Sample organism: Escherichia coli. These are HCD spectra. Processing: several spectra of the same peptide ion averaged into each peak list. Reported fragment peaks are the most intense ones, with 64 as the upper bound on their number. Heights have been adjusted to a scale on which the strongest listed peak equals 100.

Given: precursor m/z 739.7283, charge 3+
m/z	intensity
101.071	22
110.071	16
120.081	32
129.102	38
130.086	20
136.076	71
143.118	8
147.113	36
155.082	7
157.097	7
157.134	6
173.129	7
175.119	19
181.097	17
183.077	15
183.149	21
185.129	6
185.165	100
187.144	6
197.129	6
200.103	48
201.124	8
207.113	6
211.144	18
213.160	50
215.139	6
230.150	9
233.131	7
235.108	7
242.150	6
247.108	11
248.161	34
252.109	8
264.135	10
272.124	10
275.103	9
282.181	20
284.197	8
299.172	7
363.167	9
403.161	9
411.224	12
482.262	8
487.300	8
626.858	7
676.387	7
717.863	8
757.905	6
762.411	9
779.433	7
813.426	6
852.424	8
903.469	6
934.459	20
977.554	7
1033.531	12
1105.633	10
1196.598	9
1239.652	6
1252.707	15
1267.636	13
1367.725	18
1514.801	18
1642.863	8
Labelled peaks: 147.113 [y1]; 248.161 [y2]; 411.224 [y3]; 482.262 [y4]; 779.433 [y7]; 1105.633 [y10]; 1252.707 [y11]; 626.858 [y11(2+)]; 1367.725 [y12]; 1514.801 [y13]; 757.905 [y13(2+)]; 1642.863 [y14]; 903.469 [y15(2+)]; 213.160 [b2]; 284.197 [b3]; 129.102 [y1-H2O]; 130.086 [y1-NH3]; 230.150 [y2-H2O]; 762.411 [y7-NH3]; 813.426 [y14-NH3(2+)]; 185.165 [a2]; 157.134 [IA-CO internal]; 173.129 [SI-CO internal]; 185.129 [IA internal]; 200.103 [AQ internal]; 201.124 [SI internal]; 207.113 [AY-CO internal]; 235.108 [AY internal]; 299.172 [VAQ internal]; 363.167 [AQY internal]; 101.071 [immonium Q]; 120.081 [immonium F]; 136.076 [immonium Y]
Putative peptide: LVAQYQFDFGLRPSIAYTK
Confidence: very strong
PTMs: none | Formula: C105H157N25O28 | Theoretical neutral mass: 2216.1630 Da | Share of listed intensity explained: 66% | From protein: Outer membrane porin F (ompF, P02931) | Protein positions: 281-299 | Protein's organism: Escherichia coli